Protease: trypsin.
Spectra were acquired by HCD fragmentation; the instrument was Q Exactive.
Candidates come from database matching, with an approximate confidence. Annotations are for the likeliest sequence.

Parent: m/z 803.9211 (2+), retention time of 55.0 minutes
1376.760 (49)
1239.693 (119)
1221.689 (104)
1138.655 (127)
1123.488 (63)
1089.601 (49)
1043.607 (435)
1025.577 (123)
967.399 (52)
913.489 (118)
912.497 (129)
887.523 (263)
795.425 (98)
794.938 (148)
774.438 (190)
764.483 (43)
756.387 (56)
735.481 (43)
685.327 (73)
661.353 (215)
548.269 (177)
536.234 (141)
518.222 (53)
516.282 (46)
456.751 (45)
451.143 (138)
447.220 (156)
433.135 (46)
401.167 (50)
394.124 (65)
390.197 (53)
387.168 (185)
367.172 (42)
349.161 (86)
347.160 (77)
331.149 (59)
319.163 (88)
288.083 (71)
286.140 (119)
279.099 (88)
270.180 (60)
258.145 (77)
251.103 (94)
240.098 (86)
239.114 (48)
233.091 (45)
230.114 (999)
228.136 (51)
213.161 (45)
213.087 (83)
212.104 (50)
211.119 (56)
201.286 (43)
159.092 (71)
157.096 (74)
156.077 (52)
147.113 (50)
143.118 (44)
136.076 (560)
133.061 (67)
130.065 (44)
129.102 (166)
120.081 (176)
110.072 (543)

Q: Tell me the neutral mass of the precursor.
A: The calculation (m/z − 1.00728) × 2 returns 1605.828 Da.

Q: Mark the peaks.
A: 147.113: y1 +K | 319.163: y3 +GD | 390.197: y4 +A | 447.220: y5 +G | 548.269: y6 +T | 661.353: y7 +L | 774.438: y8 +I | 887.523: y9 +I | 1043.607: y11 +GV | 279.099: b2 +YD | 394.124: b3 +D | 451.143: b4 +G | 129.102: y1-18 | 433.135: b4-18 | 251.103: a2 | 212.104: int(TGA-18) | 228.136: int(GIG) | 230.114: int(TGA) | 270.180: int(IGV) | 286.140: int(DGI) | 288.083: int(DDG) | 401.167: int(DDGI) | 136.076: Imm-Y

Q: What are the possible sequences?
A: YDDGIGVIILTGAGDK
P(correct): 99%

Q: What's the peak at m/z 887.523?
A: The annotation at m/z 887.523 is y9, which stands for the last 9 residues (IILTGAGDK), charge 1+.

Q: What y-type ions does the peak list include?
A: y1, y3, y4, y5, y6, y7, y8, y9 and y11.

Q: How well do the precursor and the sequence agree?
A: m/z (calc) = 803.9198; error = +1.6 ppm.